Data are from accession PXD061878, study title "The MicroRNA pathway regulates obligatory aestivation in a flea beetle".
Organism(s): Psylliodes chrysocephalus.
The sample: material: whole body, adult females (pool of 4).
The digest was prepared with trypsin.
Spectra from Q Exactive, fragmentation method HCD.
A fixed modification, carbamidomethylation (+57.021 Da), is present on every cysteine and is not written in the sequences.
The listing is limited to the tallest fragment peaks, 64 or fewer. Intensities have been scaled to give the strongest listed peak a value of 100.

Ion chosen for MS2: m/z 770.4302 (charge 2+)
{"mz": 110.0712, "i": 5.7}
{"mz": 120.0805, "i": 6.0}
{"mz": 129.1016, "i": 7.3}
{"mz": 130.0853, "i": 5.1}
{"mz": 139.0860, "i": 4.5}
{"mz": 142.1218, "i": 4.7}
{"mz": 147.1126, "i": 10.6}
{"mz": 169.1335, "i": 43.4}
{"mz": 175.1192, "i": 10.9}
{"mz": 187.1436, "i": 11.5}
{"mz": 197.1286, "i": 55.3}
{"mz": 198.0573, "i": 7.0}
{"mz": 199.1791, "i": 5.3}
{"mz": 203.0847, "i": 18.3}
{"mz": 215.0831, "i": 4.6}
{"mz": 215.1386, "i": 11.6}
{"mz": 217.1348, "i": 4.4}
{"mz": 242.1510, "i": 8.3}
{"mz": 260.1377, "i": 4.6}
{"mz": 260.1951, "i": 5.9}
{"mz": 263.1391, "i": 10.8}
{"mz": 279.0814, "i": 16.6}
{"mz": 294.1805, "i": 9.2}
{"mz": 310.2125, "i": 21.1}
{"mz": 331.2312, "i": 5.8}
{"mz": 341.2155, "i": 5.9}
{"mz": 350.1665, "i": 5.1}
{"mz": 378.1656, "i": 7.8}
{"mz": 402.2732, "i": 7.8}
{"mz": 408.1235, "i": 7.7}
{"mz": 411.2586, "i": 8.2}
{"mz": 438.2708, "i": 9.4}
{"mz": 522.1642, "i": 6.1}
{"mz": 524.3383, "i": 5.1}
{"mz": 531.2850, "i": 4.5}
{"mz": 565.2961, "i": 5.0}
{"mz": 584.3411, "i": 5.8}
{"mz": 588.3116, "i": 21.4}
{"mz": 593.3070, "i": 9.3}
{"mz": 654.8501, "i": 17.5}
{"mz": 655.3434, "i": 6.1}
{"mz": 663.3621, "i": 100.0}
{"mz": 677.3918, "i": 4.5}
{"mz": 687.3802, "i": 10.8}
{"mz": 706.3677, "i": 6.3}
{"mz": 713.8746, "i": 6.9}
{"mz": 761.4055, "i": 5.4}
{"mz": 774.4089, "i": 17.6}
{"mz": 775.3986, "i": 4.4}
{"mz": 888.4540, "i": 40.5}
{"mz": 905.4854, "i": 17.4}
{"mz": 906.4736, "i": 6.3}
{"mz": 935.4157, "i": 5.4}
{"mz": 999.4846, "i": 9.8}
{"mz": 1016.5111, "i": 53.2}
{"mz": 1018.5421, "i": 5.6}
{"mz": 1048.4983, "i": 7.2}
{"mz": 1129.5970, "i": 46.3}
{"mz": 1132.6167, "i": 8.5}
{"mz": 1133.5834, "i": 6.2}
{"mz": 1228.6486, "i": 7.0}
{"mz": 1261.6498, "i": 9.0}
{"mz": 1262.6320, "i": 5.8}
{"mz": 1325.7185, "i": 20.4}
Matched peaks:
ion	m/z
y1 +R	175.1192
y4 +NLE	531.2850
y5 +G	588.3116
y6 +V	687.3802
y7 +S	774.4089
y8 +N	888.4540
y9 +Q	1016.5111
y10 +I	1129.5970
y10++	565.2961
y11 +V	1228.6486
y12 +P	1325.7185
y12++	663.3621
y13++ +T	713.8746
b2 +LT	215.1386
b4 +PV	411.2586
b5 +I	524.3383
y9-NH3	999.4846
y12-NH3++	654.8501
b2-H2O	197.1286
b3-H2O	294.1805
a2	187.1436
int IQ	242.1510
int PVI	310.2125
int VIQ	341.2155
int PVIQ	438.2708
ID: LTPVIQNSVGNLER
Est. probability: 99%
Monoisotopic mass: 1538.8417 Da | Explained intensity: 62% | Bonds covered: 11 of 13 | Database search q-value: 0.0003 | Protein's organism: Psylliodes chrysocephalus | Measured neutral mass: 1538.846 Da | Order not shown by the fragments: N11-E13